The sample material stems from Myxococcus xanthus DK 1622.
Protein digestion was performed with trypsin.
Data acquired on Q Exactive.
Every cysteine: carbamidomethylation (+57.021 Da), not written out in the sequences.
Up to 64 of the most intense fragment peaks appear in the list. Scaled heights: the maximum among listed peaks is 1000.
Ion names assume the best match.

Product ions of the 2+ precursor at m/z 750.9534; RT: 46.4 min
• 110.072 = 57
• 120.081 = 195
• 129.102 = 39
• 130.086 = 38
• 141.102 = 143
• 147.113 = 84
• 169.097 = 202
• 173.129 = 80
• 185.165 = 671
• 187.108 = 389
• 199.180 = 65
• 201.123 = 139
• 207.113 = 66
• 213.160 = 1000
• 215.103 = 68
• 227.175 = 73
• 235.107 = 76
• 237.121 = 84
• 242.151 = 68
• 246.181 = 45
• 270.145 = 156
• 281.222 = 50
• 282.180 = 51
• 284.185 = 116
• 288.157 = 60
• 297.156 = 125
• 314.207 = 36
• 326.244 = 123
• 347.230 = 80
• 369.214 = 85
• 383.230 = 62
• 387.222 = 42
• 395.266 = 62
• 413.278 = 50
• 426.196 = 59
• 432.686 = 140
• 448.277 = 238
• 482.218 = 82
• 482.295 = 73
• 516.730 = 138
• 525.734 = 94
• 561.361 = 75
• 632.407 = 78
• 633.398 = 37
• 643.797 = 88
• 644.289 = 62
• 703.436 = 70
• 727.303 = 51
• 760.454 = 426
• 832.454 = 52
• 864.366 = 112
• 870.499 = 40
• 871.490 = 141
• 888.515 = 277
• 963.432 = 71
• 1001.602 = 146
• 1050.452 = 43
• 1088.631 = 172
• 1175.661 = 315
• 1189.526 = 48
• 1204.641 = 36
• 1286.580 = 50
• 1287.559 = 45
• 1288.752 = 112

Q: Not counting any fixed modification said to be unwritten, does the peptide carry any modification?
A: Negative.

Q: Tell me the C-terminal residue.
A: Lysine, written K.

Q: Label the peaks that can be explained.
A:
147.113,y1
246.181,y2
347.230,y3
448.277,y4
561.361,y5
703.436,y7
760.454,y8
888.515,y9
1001.602,y10
1088.631,y11
1175.661,y12
1288.752,y13
213.160,b2
326.244,b3
413.278,b4
129.102,y1-H2O
130.086,y1-NH3
870.499,y9-H2O
871.490,y9-NH3
395.266,b4-H2O
482.295,b5-H2O
185.165,a2
173.129,int LS-CO
199.180,int LL-CO
201.123,int LS
227.175,int LL
242.151,int LQ
270.145,int LSS-H2O
288.157,int LSS
314.207,int LLS
387.222,int AITT

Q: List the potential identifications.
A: {"VLLSSLQGAAITTVK": "99%"}

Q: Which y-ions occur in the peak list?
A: y1, y2, y3, y4, y5, y7, y8, y9, y10, y11, y12 and y13.